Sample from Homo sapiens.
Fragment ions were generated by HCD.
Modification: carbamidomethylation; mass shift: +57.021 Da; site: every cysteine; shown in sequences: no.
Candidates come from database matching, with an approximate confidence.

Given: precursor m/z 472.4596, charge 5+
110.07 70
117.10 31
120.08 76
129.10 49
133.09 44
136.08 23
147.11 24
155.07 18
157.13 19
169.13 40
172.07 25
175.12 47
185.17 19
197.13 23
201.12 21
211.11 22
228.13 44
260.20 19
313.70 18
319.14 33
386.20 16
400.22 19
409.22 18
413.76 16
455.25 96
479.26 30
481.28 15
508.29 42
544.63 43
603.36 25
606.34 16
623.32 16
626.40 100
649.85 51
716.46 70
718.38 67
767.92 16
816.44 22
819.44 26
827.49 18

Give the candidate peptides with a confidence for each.
IATGGVIDPVHSHRVPVDVAYR [0.99]

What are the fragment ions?
175.12 is y1, 409.22 is y3, 508.29 is y4, 623.32 is y5, 819.44 is y7, 649.85 is y11²⁺, 718.38 is y12²⁺, 479.26 is y12³⁺, 767.92 is y13²⁺, 816.44 is y14²⁺, 544.63 is y14³⁺, 400.22 is b5, 481.28 is b6-H2O, 157.13 is a2, 110.07 is immonium H, 136.08 is immonium Y